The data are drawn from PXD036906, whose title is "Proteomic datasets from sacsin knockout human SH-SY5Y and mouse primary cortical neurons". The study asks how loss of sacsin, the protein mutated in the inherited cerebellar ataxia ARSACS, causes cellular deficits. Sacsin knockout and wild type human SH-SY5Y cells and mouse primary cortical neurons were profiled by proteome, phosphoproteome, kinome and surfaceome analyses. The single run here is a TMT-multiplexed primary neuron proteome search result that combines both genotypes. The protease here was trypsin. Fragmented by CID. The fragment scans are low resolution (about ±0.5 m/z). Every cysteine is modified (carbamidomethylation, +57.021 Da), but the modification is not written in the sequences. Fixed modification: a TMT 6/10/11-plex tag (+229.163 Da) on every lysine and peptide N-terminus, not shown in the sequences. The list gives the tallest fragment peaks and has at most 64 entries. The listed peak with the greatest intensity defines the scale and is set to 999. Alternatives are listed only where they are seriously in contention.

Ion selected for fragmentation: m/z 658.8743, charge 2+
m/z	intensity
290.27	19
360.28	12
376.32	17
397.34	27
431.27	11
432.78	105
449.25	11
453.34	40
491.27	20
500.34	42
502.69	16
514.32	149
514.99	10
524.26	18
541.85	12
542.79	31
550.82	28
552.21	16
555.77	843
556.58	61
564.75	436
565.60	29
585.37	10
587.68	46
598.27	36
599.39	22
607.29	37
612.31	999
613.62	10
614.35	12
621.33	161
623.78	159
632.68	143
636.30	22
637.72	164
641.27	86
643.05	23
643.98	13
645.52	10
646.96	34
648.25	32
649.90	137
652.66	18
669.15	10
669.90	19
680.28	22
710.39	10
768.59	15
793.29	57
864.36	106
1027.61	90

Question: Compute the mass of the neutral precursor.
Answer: From (m/z − 1.00728) × 2 we get 1315.734 Da.

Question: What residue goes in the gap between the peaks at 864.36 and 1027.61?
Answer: They sit 163.25 apart, and that matches tyrosine (Y) (residue mass 163.06).

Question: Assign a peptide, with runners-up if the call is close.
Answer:
1. EHALLAYTLG 99%

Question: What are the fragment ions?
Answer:
mz,ion
453.34,y4
680.28,b4
397.34,b5++
864.36,b6
432.78,b6++
1027.61,b7
514.32,b7++
564.75,b8++
621.33,b9++
649.90,precursor-H2O++

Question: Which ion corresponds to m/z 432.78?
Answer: The signal at m/z 432.78 corresponds to b6++, namely the first 6 residues (EHALLA), charge 2+.

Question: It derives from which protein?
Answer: Elongation factor 1-alpha 1 (Eef1a1, P10126), residues 135 to 144; it is shared, with other genes numbering 1.

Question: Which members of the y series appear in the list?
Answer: y4.